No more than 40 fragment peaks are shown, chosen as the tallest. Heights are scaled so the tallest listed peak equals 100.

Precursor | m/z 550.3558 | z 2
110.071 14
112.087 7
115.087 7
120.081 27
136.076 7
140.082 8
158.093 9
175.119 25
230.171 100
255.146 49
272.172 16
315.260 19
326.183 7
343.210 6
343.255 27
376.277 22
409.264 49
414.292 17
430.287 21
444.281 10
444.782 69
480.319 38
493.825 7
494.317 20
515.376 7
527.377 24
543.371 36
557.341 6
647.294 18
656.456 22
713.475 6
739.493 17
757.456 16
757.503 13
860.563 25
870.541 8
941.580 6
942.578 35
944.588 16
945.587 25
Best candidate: [TMT6plex]-LSLITAPR
Estimated probability: 0.99
Mods: a TMT 6/10/11-plex tag on the N-terminus
Chemical formula: C47[13C]4H91N12[15N]O13
Monoisotopic mass: 1098.6964 Da
Mass error: +0.6 ppm
Backbone bonds with an ion: 7 of 7
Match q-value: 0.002
Source protein: Mitotic interactor and substrate of PLK1 (MISP, Q8IVT2)
Neutral mass: 1098.697 Da
Order not shown by the fragments: none
Annotated peaks:
y1+	175.119
y2+	272.172
y3+	343.210
y5+	557.341
y7+	757.456
b1+	343.255
b2+	430.287
b3+	543.371
b4+	656.456
b5+	757.503
y1-NH3+	158.093
y2-NH3+	255.146
y3-NH3+	326.183
b5-H2O+	739.493
a1+	315.260
a3+	515.376
imm(R-NH3)	112.087
tag ion	230.171

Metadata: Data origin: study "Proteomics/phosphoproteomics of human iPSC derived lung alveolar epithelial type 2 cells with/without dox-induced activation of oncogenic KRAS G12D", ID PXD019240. The analysed material came from Homo sapiens. Sample details: strain: iPSC line with NKX2-1 GFP and SFTPC tdTomato reporters; material: iPSC-derived alveolar epithelial type 2 cells; genotype: doxycycline-inducible KRAS G12D in AAVS1; extract: whole proteome; tmt mix: doxycycline vs vehicle. Enzyme used for proteolysis: trypsin. Analysis was carried out on Q Exactive HF-X. Fragment peaks have been charge-reduced to 1+ wherever their charge could be determined.